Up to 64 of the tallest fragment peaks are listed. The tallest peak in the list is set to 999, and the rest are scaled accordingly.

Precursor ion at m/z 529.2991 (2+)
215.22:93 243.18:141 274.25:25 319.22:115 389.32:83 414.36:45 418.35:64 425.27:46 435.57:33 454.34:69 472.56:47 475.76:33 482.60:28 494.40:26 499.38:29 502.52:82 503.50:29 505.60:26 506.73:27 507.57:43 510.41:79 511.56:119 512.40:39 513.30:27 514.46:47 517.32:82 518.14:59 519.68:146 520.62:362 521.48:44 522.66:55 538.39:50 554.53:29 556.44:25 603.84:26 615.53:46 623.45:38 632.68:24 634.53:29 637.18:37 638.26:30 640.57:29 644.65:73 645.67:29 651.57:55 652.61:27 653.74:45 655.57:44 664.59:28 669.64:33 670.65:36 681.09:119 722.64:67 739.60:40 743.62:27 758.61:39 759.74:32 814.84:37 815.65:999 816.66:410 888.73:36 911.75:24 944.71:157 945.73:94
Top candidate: IEGNILVGDK, probability 99%
Elemental formula: C46H80N12O16
Calculated mass: 1056.5815 Da
Bond coverage: 7 of 9
Protein: Desiccation-related protein PCC13-62 (SELMODRAFT_143620, D8R4F9)
Observed mass: 1056.584 Da
Assigned peaks: y(8) 815.65, y(8) 13C 816.66, parent-H2O^2+ 520.62, y(9) 944.71, b(2) 243.18, y(3) 319.22, y(9) 13C 945.73, a(2) 215.22, b(5)-NH3 510.41, y(6) 644.65, y(4) 418.35, y(5)-NH3 514.46, b(4) 414.36, b(7) 739.60, y(7) 758.61, b(6)-NH3 623.45, b(6) 640.57, y(6) 13C 645.67, b(9) 911.75

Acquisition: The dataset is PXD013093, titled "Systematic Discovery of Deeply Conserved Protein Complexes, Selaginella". Sample: Selaginella moellendorffii. Recorded for this sample: run type: fraction series; material: green tissue; extract: native protein extract, size exclusion chromatography; fraction: SEC fraction 23. For digestion, trypsin was used. Recorded on Orbitrap Fusion Lumos. MS2 resolution: low (0.5 m/z tolerance).